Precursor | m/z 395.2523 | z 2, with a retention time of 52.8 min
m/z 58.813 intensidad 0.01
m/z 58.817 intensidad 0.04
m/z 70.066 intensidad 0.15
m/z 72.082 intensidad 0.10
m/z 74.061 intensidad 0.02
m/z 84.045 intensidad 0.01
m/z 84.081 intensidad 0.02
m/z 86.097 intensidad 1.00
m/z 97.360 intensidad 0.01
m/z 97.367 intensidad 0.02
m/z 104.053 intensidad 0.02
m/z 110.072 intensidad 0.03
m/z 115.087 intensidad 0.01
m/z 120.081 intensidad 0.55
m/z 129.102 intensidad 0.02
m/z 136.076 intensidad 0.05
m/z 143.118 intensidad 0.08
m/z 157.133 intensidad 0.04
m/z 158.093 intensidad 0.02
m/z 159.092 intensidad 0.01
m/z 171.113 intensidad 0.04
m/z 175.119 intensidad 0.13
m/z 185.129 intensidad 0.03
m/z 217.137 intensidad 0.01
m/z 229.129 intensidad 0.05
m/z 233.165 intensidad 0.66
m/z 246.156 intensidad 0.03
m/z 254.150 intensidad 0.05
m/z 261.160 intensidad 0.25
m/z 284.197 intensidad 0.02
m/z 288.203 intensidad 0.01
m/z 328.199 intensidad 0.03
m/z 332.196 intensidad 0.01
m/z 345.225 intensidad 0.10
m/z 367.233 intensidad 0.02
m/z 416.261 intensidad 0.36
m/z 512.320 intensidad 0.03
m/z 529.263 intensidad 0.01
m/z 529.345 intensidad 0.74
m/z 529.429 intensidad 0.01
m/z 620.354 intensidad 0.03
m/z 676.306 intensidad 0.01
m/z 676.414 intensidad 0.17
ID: LFLAVAR, 65% / IFLAVAR, 35%
Observed mass: 788.490 Da
Peaks accounted for for the leading candidate:
72.082 → imm(V)
86.097 → imm(L/I)
120.081 → imm(F)
143.118 → internal AV-CO
157.133 → internal LA-CO
158.093 → y1-NH3
171.113 → internal AV
175.119 → y1
185.129 → internal LA
229.129 → y2-NH3
233.165 → a2
246.156 → y2
261.160 → b2
284.197 → internal LAV
328.199 → y3-NH3
332.196 → internal FLA
345.225 → y3
416.261 → y4
512.320 → y5-NH3
529.345 → y5
676.414 → y6

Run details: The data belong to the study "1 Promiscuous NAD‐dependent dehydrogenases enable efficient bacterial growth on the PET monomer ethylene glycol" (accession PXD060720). The sample derives from Paracoccus denitrificans SD1. Conditions of this sample: material: cells. Enzyme: trypsin. The instrument was Orbitrap Exploris 480, and the fragmentation method was HCD.